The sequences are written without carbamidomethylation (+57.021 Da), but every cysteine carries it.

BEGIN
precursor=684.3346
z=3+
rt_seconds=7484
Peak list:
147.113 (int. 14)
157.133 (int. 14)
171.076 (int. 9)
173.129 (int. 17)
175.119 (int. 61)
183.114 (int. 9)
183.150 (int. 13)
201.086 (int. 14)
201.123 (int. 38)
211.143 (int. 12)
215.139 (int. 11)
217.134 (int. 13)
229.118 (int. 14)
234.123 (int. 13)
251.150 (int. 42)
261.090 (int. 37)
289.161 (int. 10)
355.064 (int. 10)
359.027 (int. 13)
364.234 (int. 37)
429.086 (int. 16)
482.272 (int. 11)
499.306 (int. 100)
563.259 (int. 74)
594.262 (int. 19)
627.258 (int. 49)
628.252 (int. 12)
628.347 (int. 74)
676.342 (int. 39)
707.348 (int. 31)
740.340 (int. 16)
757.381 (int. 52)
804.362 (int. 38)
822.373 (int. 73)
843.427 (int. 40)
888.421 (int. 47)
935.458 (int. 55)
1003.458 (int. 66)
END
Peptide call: EHQQALDILDMEEPINR
Conf.: 0.99
Modified residues: none; Chemical formula: C86H139N25O31S; Error: +1.5 ppm; Explained intensity: 54%; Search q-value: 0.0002; Protein match: Cell division cycle protein 16 homolog (Cdc16, Q8R349); Position in protein: 85-101; Species: Mus musculus; Observed mass: 2049.982 Da
Annotated peaks:
175.12  y1
183.15  internal PI-28
201.12  internal LD-28
211.14  internal PI
229.12  internal LD
261.09  internal ME
289.16  y2
482.27  y4-17
594.26  b5
628.35  y5
707.35  b6
757.38  y6
804.36  b7-18
822.37  b7
888.42  y7
935.46  b8
1003.46  y8

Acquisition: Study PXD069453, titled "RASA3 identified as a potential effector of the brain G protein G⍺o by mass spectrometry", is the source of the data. Organism(s): Mus musculus. The sample: material: whole brain lysate immunoprecipitate; treatment: anti-Gαo IP, GTPγS; dose: 100 µM nucleotide; extract: gel plug in-gel tryptic digest. The protein sample was treated with trypsin for digestion. The measurements were made on Q Exactive Plus.